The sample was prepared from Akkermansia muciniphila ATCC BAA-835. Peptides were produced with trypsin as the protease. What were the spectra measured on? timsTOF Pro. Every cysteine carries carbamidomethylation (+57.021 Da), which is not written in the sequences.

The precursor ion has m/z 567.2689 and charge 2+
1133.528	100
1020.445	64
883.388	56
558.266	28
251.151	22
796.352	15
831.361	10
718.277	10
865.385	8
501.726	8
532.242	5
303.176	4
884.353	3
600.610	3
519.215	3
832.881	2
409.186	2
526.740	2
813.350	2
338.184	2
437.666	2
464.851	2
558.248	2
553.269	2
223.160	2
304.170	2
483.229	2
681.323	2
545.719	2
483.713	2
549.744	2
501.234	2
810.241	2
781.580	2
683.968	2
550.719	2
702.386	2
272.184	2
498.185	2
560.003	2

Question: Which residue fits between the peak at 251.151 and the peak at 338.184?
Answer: Between the peaks lies a gap of 87.033, matching serine (S), for which the residue mass is 87.032.

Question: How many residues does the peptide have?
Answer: 9 residues long.

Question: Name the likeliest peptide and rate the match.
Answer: IHSYTNDQR [near certain, 99%]

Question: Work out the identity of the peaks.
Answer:
  303.18 y2+
  532.24 y4+
  796.35 y6+
  883.39 y7+
  1020.45 y8+
  251.15 b2+
  338.18 b3+
  831.36 b7+
  865.39 y7-H2O+
  501.73 y8-H2O++
  483.23 b4-H2O+
  813.35 b7-H2O+
  558.27 precursor-H2O++
  1133.53 precursor+

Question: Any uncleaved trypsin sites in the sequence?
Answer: There are none.

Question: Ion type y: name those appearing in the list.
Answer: y2, y4, y6, y7 and y8.

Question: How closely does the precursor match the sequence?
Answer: The calculated value is m/z 567.2703, and the resulting error is -2.5 ppm.

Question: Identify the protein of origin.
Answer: Glyceraldehyde-3-phosphate dehydrogenase (Amuc_1417, B2UKW7), residues 177 to 185.